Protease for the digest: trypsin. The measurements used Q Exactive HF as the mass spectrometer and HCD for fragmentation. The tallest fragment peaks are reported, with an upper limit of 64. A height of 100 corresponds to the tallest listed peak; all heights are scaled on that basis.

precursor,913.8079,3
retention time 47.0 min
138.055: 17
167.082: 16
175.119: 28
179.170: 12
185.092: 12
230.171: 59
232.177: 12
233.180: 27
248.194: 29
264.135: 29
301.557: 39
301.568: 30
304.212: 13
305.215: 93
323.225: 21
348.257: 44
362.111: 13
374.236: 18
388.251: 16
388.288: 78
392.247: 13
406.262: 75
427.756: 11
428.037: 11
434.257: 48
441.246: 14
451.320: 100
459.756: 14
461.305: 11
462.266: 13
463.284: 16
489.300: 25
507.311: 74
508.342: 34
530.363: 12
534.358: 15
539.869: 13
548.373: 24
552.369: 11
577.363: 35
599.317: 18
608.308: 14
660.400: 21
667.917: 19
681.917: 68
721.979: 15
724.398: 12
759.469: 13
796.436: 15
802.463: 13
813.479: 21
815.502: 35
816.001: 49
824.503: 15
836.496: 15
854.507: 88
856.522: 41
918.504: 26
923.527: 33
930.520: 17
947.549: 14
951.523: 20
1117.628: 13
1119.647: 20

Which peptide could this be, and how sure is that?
{"[TMTpro]-TTPPTQK[TMTpro]PPS[Phospho]PPM[Oxidation]S[Phospho]GK[TMTpro]": "99%"}

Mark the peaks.
451.320 [y1 +K[TMTpro]]; 508.342 [y2 +G]; 406.262 [b1 +[TMTpro]-T]; 507.311 [b2 +T]; 802.463 [b5 +PPT]; 930.520 [b6 +Q]; 681.917 [b7++ +K[TMTpro]]; 577.363 [y3-H3PO4]; 724.398 [y4-H3PO4]; 918.504 [y6-H3PO4]; 459.756 [y6-H3PO4++]; 489.300 [b2-H2O]; 813.479 [b10-H3PO4++]; 362.111 [int PPS[Phospho]]; 759.469 [int PTQK[TMTpro]]; 856.522 [int PPTQK[TMTpro]]; 305.215 [whole tag]

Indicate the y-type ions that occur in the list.
y1 and y2.

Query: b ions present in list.
b1, b2, b5, b6 and b7.

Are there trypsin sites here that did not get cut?
Zero missed sites.